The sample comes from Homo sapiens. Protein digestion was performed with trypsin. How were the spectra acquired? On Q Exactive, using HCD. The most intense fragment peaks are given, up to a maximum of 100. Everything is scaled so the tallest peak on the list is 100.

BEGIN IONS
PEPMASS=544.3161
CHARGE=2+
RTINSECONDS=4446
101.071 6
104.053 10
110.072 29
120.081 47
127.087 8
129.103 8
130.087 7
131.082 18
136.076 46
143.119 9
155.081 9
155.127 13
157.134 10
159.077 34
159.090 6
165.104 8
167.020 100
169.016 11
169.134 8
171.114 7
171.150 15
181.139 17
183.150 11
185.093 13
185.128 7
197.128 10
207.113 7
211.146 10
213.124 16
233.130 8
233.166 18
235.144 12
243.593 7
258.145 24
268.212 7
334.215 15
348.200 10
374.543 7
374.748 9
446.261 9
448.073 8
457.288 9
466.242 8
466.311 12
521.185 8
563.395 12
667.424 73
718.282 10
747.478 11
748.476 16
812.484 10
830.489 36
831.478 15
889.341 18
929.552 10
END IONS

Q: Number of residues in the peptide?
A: 9 amino acid residues.

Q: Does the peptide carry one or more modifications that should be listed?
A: Yes, the following: a heavy SILAC label on R9.

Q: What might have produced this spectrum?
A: SAVYPLLYR(+6) 99%

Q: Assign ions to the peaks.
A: 181.14 y1; 457.29 y3; 667.42 y5; 334.22 y5++; 830.49 y6; 929.55 y7; 159.08 b2; 258.15 b3; 131.08 a2; 136.08 immonium Y

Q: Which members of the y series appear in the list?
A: y1, y3, y5, y6 and y7.

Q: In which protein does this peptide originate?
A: Nuclear receptor corepressor 2 (NCOR2, Q9Y618), residues 2236 to 2244.

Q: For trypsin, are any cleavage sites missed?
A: Missed sites: 0.

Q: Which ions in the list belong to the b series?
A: b2 and b3.